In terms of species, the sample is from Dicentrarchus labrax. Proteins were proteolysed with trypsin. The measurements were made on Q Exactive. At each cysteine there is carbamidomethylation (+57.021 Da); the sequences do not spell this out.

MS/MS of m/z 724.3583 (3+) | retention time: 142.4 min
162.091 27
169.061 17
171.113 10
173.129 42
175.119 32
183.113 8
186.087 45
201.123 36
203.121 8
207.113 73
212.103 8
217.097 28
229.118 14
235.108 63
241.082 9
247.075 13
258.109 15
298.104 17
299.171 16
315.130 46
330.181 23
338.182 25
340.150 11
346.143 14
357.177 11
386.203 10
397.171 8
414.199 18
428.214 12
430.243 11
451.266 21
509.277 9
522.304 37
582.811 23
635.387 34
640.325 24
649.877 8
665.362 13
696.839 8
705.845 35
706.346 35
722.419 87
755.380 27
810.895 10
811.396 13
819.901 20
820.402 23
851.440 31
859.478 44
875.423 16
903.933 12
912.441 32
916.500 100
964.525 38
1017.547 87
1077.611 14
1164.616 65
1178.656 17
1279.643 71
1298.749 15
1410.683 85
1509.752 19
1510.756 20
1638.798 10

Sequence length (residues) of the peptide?
Peptide length = 19 residues.

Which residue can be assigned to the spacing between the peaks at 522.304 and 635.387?
The observed gap, 113.083, agrees with the residue mass of leucine or isoleucine (L/I), 113.084.

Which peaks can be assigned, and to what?
- y1, 175.119
- y2, 338.182
- y3, 451.266
- y4, 522.304
- y5, 635.387
- y6, 722.419
- y7, 859.478
- y7 2+, 430.243
- y8, 916.500
- y9, 1017.547
- y9 2+, 509.277
- y10, 1164.616
- y10 2+, 582.811
- y11, 1279.643
- y11 2+, 640.325
- y12, 1410.683
- y12 2+, 705.845
- y13, 1509.752
- y13 2+, 755.380
- y14, 1638.798
- y14 2+, 819.901
- y16 2+, 912.441
- b2, 235.108
- y12-H2O 2+, 696.839
- y14-H2O 2+, 810.895
- y15-NH3 2+, 875.423
- y16-NH3 2+, 903.933
- b2-H2O, 217.097
- b3-H2O, 330.181
- a2, 207.113
- int LG, 171.113
- int SL-CO, 173.129
- int SL-H2O, 183.113
- int GQ, 186.087
- int SL, 201.123
- int EV, 229.118
- int MD, 247.075
- int QE, 258.109
- int LGQ, 299.171
- int GQE, 315.130
- int VMD, 346.143
- int QEV, 357.177
- int SLGQ, 386.203
- int GQEV, 414.199
- int LGQE, 428.214
- y12 2+ isotope, 706.346
- y14-H2O 2+ isotope, 811.396
- y14 2+ isotope, 820.402
- y13 isotope, 1510.756

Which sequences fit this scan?
FSLGQEVMDFTGHSLALYR
Probability: 99%
Other contenders: none found

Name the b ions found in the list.
b2.